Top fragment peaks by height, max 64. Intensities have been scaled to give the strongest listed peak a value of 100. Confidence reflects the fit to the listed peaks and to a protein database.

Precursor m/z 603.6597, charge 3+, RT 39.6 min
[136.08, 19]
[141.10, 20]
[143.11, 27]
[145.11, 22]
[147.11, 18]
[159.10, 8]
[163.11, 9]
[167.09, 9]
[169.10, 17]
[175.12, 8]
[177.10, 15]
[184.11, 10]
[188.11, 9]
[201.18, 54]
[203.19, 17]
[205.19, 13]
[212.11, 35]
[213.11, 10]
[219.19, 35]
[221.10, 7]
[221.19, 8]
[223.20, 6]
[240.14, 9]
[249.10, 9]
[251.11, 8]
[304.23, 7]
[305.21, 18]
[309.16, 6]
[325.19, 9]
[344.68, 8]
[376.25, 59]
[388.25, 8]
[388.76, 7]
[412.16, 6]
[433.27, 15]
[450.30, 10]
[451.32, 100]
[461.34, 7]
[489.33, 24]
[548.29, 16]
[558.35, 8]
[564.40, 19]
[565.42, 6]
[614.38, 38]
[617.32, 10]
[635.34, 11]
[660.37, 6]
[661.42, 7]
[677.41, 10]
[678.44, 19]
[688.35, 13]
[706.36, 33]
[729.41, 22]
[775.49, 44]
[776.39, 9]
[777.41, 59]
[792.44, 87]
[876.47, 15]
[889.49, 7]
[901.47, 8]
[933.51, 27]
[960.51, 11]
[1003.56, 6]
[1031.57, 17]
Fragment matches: 136.08 is immonium Y; 305.21 is tag ion; 433.27 is b1; 451.32 is y1; 548.29 is b2; 614.38 is y2; 617.32 is b3-H2O; 635.34 is b3; 688.35 is b4-H2O; 706.36 is b4; 729.41 is y3; 777.41 is b5; 876.47 is b6; 933.51 is b7
Call: [iTRAQ8plex]-QDSAAVGFDYK[iTRAQ8plex] (prob. 0.99)
Mods: an iTRAQ 8-plex tag on the N-terminus and an iTRAQ 8-plex tag on K11
Monoisotopic mass: 1807.9566 Da
Mass error: +0.4 ppm
Share of listed intensity explained: 33%
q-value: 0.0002

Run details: Source species: Homo sapiens. The sample: strain: Calu-3; material: cells. Peptides were generated by digestion with trypsin. The instrument used was TripleTOF 5600.